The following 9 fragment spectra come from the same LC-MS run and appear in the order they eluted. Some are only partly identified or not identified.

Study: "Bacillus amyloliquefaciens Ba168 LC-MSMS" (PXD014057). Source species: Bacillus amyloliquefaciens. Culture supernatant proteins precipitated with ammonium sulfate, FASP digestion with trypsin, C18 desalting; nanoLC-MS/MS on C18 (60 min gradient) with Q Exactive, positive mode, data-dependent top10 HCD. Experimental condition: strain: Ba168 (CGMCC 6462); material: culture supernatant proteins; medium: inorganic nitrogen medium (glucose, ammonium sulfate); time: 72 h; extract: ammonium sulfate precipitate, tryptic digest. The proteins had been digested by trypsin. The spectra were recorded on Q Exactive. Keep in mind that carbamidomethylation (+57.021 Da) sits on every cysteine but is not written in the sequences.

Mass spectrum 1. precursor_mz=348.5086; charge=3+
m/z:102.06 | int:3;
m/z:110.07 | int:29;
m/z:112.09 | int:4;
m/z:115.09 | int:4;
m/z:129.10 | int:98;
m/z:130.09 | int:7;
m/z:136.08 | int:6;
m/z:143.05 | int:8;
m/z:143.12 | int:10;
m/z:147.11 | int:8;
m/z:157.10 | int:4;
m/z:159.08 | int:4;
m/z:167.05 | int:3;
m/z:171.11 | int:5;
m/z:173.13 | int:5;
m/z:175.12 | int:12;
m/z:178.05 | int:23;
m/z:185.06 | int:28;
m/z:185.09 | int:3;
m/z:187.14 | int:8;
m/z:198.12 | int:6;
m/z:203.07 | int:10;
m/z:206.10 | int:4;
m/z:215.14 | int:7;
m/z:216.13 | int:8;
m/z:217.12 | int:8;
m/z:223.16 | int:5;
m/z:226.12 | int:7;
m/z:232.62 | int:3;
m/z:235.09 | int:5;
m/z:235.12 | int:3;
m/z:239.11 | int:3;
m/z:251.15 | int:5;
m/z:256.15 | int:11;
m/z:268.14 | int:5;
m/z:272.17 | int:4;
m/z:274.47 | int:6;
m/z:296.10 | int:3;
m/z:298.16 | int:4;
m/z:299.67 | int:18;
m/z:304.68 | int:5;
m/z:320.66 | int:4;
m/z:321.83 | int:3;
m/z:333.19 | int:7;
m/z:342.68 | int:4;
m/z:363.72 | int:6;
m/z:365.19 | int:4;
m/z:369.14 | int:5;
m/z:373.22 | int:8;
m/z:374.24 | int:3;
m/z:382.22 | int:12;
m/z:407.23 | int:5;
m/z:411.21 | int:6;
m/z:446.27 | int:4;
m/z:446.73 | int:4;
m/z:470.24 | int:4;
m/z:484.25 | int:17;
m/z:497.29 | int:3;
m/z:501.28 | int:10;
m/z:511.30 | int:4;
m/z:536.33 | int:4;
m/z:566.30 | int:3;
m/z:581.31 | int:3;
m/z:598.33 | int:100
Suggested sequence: DDSKPQRPT
Probability correct: 0.99
Intensity explained: 33%
Bonds covered: 6 of 8
Fragment ions: 102.06 (y1-H2O), 112.09 (R-NH3 immonium), 203.07 (a2), 217.12 (y2), 299.67 (y5²⁺), 363.72 (y6²⁺), 373.22 (y3), 382.22 (PQR internal), 407.23 (y7²⁺), 484.25 (y4-NH3), 501.28 (y4), 581.31 (y5-NH3), 598.33 (y5)

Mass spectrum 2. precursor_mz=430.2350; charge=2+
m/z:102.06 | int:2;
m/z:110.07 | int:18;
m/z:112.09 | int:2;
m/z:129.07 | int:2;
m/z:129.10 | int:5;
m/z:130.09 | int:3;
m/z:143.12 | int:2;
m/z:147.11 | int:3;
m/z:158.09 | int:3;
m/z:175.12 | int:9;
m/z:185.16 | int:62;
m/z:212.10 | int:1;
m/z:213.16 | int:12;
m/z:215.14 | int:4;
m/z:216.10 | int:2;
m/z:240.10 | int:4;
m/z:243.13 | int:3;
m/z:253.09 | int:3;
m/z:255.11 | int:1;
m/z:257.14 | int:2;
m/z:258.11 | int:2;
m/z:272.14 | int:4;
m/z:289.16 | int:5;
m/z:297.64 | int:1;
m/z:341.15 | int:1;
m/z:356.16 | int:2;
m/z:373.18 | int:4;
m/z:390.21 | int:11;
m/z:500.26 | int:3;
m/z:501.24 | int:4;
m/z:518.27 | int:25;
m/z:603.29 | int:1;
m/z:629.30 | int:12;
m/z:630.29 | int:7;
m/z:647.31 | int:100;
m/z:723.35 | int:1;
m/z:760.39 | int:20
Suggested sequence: VIEQTNR
Probability correct: 0.99
Intensity explained: 85%
Bonds covered: 6 of 6
Fragment ions: 102.06 (E immonium), 112.09 (R-NH3 immonium), 158.09 (y1-NH3), 175.12 (y1), 185.16 (a2), 213.16 (b2), 215.14 (IE-CO internal), 216.10 (TN internal), 240.10 (EQ-H2O internal), 243.13 (IE internal), 258.11 (EQ internal), 272.14 (y2-NH3), 289.16 (y2), 373.18 (y3-NH3), 390.21 (y3), 500.26 (y4-H2O), 501.24 (y4-NH3), 518.27 (y4), 629.30 (y5-H2O), 647.31 (y5), 760.39 (y6)

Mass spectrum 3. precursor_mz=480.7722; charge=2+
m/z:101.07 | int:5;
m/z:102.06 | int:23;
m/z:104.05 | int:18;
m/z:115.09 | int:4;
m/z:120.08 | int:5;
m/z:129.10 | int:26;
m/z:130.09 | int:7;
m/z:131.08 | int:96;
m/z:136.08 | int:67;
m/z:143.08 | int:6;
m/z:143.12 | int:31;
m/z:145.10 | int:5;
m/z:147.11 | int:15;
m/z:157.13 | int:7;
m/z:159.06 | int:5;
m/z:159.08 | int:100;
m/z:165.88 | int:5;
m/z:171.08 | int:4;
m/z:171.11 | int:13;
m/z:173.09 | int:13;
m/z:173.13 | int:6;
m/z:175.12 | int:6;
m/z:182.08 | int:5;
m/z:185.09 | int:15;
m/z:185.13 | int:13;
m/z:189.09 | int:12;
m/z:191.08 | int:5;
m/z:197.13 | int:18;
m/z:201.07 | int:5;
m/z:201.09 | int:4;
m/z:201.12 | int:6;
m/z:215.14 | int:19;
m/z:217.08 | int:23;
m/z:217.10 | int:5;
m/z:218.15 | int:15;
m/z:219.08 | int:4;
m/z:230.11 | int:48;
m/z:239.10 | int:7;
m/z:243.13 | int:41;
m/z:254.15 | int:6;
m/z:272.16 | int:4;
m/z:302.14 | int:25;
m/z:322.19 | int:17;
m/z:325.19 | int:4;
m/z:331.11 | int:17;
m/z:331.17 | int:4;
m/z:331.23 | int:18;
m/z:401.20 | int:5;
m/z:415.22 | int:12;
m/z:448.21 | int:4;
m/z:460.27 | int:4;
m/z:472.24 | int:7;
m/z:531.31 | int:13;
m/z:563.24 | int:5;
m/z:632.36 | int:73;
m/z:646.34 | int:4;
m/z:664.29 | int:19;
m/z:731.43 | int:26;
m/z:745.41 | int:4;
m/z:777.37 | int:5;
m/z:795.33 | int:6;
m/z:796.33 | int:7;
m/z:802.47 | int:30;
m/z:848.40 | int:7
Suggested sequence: SAAVTAELAK
Probability correct: 0.99
Intensity explained: 68%
Bonds covered: 8 of 9
Fragment ions: 102.06 (E immonium), 115.09 (AA-CO internal), 129.10 (y1-H2O), 130.09 (y1-NH3), 131.08 (a2), 143.08 (AA internal), 143.12 (AV-CO internal), 145.10 (TA-CO internal), 147.11 (y1), 157.13 (LA-CO internal), 159.08 (b2), 171.11 (AV internal), 173.09 (TA internal), 185.13 (LA internal), 201.09 (AE internal), 201.12 (y2-NH3), 215.14 (EL-CO internal), 218.15 (y2), 230.11 (b3), 243.13 (EL internal), 254.15 (AVT-H2O internal), 272.16 (AVT internal), 302.14 (TAE internal), 331.23 (y3), 401.20 (VTAE internal), 415.22 (TAEL internal), 460.27 (y4), 531.31 (y5), 632.36 (y6), 731.43 (y7), 802.47 (y8)

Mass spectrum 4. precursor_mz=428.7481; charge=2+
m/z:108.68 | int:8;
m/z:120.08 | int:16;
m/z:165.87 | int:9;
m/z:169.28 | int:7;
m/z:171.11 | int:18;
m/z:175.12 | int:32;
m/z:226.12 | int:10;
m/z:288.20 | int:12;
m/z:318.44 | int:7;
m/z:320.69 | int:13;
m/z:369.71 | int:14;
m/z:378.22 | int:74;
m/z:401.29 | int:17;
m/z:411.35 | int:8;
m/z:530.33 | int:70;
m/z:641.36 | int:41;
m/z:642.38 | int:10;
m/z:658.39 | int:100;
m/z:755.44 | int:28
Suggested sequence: TPQEILR
Probability correct: 0.99
Intensity explained: 87%
Bonds covered: 6 of 6
Fragment ions: 171.11 (a2), 175.12 (y1), 226.12 (PQ internal), 288.20 (y2), 320.69 (y5-H2O²⁺), 369.71 (y6-NH3²⁺), 378.22 (y6²⁺), 401.29 (y3), 530.33 (y4), 641.36 (y5-NH3), 658.39 (y5), 755.44 (y6)

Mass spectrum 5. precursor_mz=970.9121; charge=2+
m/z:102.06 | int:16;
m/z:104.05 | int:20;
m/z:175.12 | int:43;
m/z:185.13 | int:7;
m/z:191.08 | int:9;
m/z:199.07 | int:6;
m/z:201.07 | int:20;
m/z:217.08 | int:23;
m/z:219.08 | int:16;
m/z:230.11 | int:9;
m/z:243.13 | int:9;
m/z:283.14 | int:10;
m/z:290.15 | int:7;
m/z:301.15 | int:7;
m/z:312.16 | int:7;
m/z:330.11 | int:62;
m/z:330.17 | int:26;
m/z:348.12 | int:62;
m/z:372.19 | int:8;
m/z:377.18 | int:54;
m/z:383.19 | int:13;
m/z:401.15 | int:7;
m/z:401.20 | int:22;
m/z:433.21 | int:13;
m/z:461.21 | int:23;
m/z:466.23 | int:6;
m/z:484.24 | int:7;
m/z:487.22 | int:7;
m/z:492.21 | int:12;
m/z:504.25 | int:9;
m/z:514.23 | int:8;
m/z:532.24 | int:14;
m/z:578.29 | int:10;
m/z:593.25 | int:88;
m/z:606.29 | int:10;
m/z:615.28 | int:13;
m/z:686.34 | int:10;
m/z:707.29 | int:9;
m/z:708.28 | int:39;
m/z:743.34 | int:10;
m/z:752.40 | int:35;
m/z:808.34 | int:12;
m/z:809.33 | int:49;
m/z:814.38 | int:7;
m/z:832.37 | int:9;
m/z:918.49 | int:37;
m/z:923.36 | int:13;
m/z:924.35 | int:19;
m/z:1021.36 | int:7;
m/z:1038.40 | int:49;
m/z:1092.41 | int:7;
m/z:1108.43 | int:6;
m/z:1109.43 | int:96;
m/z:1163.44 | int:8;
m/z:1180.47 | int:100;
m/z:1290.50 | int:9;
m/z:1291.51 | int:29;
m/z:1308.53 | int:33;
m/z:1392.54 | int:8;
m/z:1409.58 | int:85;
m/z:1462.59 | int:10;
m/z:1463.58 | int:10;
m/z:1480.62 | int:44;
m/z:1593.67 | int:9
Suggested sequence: MSELATQAANDTN[Deamidated]TDSDR
Probability correct: 0.95
Intensity explained: 85%
Bonds covered: 16 of 17
Fragment ions: 102.06 (E immonium), 104.05 (M immonium), 175.12 (y1), 185.13 (LA internal), 191.08 (a2), 199.07 (SE-H2O internal), 201.07 (b2-H2O), 217.08 (SE internal), 219.08 (b2), 230.11 (TQ internal), 243.13 (EL internal), 283.14 (ATQ-H2O internal), 290.15 (y2), 301.15 (ATQ internal), 312.16 (SEL-H2O internal), 330.11 (b3-H2O), 330.17 (SEL internal), 348.12 (b3), 372.19 (ATQA internal), 377.18 (y3), 401.20 (SELA internal), 433.21 (a4), 461.21 (b4), 492.21 (y4), 504.25 (a5), 514.23 (b5-H2O), 532.24 (b5), 593.25 (y5), 615.28 (b6-H2O), 708.28 (y6), 743.34 (b7-H2O), 809.33 (y7), 814.38 (b8-H2O), 924.35 (y8), 1021.36 (y9-NH3), 1038.40 (y9), 1092.41 (y10-NH3), 1109.43 (y10), 1163.44 (y11-NH3), 1180.47 (y11), 1291.51 (y12-NH3), 1308.53 (y12), 1392.54 (y13-NH3), 1409.58 (y13), 1463.58 (y14-NH3), 1480.62 (y14)

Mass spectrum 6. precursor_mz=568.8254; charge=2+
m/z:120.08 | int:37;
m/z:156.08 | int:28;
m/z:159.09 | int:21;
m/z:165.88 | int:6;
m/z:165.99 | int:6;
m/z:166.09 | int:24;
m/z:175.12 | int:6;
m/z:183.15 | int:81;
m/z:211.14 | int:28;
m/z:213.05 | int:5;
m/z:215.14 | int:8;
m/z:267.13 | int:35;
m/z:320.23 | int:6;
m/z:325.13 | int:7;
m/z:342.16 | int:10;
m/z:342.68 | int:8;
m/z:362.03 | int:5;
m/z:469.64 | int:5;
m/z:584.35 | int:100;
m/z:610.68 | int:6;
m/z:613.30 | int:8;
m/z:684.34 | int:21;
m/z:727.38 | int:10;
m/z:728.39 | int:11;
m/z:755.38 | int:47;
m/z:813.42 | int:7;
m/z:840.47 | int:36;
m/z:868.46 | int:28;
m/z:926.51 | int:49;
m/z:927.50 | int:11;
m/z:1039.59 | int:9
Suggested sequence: PILNDPQALR
Probability correct: 0.99
Intensity explained: 42%
Bonds covered: 5 of 9
Fragment ions: 175.12 (y1), 183.15 (a2), 211.14 (b2), 584.35 (y5), 813.42 (y7), 926.51 (y8), 1039.59 (y9)

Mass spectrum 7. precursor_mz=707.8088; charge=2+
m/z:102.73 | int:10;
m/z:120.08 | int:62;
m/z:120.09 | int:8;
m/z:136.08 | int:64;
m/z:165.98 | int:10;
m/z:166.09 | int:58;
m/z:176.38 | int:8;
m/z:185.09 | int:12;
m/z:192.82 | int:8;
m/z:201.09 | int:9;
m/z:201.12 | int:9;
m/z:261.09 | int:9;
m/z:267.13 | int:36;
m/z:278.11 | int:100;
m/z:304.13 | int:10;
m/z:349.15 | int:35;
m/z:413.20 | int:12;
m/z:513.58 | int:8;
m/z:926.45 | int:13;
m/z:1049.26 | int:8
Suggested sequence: YNAPSIDGDNTTF
Probability correct: 0.80
Fragment ions: 120.08 (F immonium), 136.08 (Y immonium), 166.09 (y1), 185.09 (PS internal), 201.12 (SI internal), 261.09 (b2-NH3), 267.13 (y2), 278.11 (b2), 349.15 (b3), 413.20 (PSID internal)

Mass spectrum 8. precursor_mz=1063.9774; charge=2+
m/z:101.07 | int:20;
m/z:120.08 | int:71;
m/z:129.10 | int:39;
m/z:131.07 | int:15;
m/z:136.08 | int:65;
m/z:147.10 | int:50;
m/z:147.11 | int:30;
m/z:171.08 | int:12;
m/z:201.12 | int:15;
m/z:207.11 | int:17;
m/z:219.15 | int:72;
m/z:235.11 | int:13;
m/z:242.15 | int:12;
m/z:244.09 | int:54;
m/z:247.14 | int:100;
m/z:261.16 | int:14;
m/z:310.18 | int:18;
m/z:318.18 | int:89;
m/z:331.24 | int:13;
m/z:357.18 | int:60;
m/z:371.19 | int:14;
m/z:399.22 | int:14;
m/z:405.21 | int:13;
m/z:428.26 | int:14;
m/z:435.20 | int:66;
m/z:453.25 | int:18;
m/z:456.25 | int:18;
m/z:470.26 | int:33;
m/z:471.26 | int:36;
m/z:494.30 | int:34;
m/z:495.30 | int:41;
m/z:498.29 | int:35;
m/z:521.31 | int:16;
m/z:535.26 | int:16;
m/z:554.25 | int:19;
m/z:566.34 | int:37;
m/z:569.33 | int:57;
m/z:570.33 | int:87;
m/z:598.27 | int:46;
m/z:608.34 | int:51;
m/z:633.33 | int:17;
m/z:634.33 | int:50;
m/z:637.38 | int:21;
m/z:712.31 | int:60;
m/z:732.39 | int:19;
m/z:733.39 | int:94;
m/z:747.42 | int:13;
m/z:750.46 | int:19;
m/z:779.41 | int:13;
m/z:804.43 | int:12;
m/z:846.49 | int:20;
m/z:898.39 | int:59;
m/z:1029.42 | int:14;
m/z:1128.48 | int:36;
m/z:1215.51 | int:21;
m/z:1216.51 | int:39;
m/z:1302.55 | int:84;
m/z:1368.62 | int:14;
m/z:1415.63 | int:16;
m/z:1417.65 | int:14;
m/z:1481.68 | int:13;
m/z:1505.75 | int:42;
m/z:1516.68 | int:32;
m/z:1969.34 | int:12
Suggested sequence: VFAYETLSSTEWNYCQK picked at isotope +1
Probability correct: 0.99
Intensity explained: 43%
Bonds covered: 12 of 16
Fragment ions: 101.07 (Q immonium), 120.08 (F immonium), 129.10 (y1-H2O), 136.08 (Y immonium), 147.11 (y1), 219.15 (a2), 247.14 (b2), 318.18 (b3), 435.20 (y3), 598.27 (y4), 712.31 (y5), 898.39 (y6), 1128.48 (y8), 1215.51 (y9), 1216.51 (y9+i), 1302.55 (y10), 1415.63 (y11), 1516.68 (y12)

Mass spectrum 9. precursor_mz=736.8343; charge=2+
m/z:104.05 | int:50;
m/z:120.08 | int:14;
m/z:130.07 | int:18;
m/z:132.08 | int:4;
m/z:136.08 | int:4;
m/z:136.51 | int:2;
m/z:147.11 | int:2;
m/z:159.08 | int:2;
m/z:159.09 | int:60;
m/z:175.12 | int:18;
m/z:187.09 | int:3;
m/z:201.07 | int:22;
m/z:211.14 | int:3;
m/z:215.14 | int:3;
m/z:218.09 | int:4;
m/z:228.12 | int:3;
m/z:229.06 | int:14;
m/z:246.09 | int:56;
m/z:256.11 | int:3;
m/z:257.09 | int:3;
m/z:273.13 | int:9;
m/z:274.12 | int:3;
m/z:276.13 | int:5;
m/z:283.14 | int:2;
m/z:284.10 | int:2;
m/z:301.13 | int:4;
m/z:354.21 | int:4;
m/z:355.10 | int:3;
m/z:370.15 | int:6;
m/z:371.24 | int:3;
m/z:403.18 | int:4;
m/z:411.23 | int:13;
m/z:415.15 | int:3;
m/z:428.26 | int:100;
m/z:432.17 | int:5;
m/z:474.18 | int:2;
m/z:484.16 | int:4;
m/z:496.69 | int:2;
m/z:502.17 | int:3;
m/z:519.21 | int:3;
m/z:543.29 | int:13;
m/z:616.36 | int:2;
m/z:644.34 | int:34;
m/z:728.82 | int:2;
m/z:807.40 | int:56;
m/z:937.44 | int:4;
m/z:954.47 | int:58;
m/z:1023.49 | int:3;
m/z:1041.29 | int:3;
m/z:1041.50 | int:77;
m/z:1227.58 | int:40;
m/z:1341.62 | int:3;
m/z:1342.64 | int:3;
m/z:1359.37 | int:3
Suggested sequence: MNWSFYTDGPVR
Probability correct: 0.99
Intensity explained: 85%
Bonds covered: 10 of 11
Fragment ions: 104.05 (M immonium), 120.08 (F immonium), 136.08 (Y immonium), 159.09 (W immonium), 175.12 (y1), 218.09 (a2), 229.06 (b2-NH3), 246.09 (b2), 256.11 (WS-H2O internal), 273.13 (NW-CO internal), 274.12 (WS internal), 301.13 (NW internal), 354.21 (y3-NH3), 371.24 (y3), 411.23 (y4-NH3), 415.15 (b3-NH3), 428.26 (y4), 432.17 (b3), 502.17 (b4-NH3), 543.29 (y5), 644.34 (y6), 807.40 (y7), 937.44 (y8-NH3), 954.47 (y8), 1023.49 (y9-H2O), 1041.50 (y9), 1227.58 (y10), 1341.62 (y11)